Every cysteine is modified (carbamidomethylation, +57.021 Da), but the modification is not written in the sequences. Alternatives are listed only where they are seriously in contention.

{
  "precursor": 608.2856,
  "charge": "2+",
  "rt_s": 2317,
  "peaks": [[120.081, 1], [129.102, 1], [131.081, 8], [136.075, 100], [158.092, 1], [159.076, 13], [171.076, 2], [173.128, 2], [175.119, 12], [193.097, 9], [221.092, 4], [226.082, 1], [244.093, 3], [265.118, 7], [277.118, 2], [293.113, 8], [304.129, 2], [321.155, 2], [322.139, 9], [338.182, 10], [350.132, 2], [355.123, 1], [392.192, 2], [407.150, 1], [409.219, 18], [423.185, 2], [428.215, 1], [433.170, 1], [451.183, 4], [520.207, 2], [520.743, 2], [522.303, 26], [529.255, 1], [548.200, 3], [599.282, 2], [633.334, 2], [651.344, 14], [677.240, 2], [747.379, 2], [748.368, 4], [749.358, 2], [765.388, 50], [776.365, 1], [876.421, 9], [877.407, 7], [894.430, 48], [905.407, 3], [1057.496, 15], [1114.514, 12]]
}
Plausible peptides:
* TGYENELAYR (99%)
Modifications: none; Chemical formula: C53H78N14O19; Theoretical neutral mass: 1214.5568 Da; Mass error: -0.1 ppm; Explained intensity: 95%; Bond coverage: 9 of 9; From protein: Complement C3 (LOC127354389, A0A8C4HN87); Species: Dicentrarchus labrax; Precursor neutral mass: 1214.557 Da
Fragment assignments:
m/z 131.08: a2
m/z 136.08: imm Y
m/z 158.09: y1-17
m/z 159.08: b2
m/z 175.12: y1
m/z 193.10: int. GY-28
m/z 221.09: int. GY
m/z 226.08: int. EN-18
m/z 244.09: int. EN
m/z 265.12: int. YE-28
m/z 293.11: int. YE
m/z 304.13: b3-18
m/z 321.16: y2-17
m/z 322.14: b3
m/z 338.18: y2
m/z 350.13: int. GYE
m/z 392.19: y3-17
m/z 409.22: y3
m/z 423.19: a4
m/z 428.22: int. NELA
m/z 433.17: b4-18
m/z 451.18: b4
m/z 522.30: y4
m/z 529.26: y8^2+
m/z 548.20: b5-17
m/z 599.28: p-18^2+
m/z 633.33: y5-18
m/z 651.34: y5
m/z 677.24: b6-17
m/z 747.38: y6-18
m/z 748.37: y6-17
m/z 765.39: y6
m/z 876.42: y7-18
m/z 877.41: y7-17
m/z 894.43: y7
m/z 1057.50: y8
m/z 1114.51: y9

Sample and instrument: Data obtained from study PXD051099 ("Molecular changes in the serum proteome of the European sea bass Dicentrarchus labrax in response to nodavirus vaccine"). The sample comes from Dicentrarchus labrax. Recorded for this sample: material: blood serum. The protein sample was treated with trypsin for digestion. Run on Orbitrap Exploris 480.